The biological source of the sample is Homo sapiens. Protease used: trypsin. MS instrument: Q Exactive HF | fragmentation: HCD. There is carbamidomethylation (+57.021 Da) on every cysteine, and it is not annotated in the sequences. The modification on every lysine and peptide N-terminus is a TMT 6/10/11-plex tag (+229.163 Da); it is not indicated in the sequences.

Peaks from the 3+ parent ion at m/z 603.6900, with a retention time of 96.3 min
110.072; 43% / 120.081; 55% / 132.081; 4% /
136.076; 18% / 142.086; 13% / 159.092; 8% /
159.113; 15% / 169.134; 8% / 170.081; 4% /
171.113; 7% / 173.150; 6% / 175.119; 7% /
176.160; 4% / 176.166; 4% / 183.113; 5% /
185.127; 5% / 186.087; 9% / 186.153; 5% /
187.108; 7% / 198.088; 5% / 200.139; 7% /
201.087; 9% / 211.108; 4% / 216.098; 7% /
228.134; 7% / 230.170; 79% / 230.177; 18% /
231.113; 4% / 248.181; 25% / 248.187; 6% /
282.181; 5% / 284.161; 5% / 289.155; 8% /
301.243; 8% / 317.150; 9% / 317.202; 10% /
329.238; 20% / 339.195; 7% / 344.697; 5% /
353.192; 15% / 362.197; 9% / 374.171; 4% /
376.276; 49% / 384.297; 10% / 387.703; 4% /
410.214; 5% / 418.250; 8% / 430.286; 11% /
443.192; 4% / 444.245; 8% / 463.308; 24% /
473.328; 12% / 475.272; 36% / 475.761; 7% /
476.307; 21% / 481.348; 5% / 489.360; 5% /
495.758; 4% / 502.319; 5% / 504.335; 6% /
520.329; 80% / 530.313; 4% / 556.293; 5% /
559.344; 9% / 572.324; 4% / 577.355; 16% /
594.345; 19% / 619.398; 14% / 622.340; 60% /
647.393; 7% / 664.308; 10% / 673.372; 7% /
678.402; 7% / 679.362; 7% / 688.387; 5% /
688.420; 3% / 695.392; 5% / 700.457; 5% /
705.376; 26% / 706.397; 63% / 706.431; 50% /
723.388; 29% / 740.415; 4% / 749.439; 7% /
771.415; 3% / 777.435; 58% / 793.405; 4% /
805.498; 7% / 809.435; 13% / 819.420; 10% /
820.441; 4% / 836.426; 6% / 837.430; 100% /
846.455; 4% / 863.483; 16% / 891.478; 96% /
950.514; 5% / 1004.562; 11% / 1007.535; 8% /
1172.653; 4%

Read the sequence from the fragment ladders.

With m/z 603.6900 and charge 3+, the precursor has a neutral mass of 1808.048 Da.

The y series is read from the C-terminus and starts from water plus a proton (19.018):
y1 376.276: +357.258 = K(+229.16)
y2 463.308: +87.032 = S
y3 520.329: +57.021 = G
y4 619.398: +99.069 = V
y5 706.431: +87.033 = S
y6 805.498: +99.067 = V
Whole peptide (MH+) minus the last y ion: 1003.56 = a gap of unknown composition

b ladder as read from the N-terminus, with a proton (1.007) as the base:
b1 329.238: +328.231 = V with the terminal +229.16
b2 476.307: +147.069 = F
b3 577.355: +101.048 = T
b4 706.397: +129.042 = E
b5 777.435: +71.038 = A
b6 891.478: +114.043 = N
b7 1004.562: +113.084 = L/I

VFTEANLVSVGSK matches; calculated mass 1808.045 Da. The mass differences alone cannot distinguish L from I.

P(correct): 99%
Fragment ions: y_1 376.276, y_2 463.308, y_3 520.329, y_4 619.398, y_5 706.431, y_6 805.498, b_1 329.238, b_2 476.307, b_3 577.355, b_4 706.397, b_5 777.435, b_6 891.478, b_7 1004.562, y_3-H2O 502.319, y_5-H2O 688.420, b_3-H2O 559.344, b_4-H2O 688.387, b_9-H2O 1172.653, a_1 301.243, a_4 678.402, a_5 749.439, a_6 863.483, immonium F 120.081, whole tag 230.170